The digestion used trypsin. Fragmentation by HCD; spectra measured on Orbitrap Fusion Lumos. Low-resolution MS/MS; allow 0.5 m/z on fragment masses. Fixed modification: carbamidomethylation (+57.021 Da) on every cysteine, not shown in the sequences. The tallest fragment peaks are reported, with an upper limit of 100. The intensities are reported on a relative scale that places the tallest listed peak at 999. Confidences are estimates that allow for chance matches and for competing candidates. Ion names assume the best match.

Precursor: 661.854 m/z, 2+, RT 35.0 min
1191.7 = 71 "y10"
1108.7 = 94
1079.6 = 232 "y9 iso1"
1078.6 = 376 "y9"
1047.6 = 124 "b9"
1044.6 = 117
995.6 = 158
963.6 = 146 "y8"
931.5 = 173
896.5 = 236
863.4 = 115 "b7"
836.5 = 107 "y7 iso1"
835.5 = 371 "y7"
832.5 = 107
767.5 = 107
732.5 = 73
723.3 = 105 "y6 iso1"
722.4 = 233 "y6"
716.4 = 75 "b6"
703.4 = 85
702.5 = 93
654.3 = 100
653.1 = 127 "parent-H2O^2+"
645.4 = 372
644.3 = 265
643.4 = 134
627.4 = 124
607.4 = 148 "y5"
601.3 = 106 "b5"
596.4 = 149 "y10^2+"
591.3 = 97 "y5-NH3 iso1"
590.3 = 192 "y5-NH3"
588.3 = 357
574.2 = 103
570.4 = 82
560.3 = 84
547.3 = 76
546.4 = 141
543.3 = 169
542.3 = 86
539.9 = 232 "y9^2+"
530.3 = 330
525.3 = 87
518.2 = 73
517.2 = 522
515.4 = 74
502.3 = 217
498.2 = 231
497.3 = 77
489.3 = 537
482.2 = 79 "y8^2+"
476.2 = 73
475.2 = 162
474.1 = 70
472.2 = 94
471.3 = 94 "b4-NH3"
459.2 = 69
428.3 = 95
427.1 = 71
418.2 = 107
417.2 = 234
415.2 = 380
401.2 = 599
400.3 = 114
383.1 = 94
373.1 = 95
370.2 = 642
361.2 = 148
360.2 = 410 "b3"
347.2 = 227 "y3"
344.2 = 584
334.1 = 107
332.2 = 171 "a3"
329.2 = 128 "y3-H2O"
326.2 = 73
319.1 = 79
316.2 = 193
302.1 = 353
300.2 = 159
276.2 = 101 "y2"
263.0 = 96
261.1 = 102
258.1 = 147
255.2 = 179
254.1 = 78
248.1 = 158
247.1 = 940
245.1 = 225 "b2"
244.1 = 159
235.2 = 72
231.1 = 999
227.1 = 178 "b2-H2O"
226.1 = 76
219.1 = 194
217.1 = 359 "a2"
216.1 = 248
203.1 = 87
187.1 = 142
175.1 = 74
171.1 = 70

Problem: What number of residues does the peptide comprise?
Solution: A total of 11 residues.

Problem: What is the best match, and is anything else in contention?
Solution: MLDKLDFLAEK
Estimated confidence: 99%
Also possible: nothing close

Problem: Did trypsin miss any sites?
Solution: 1 found, after K4.

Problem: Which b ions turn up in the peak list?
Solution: b2, b3, b5, b6, b7 and b9.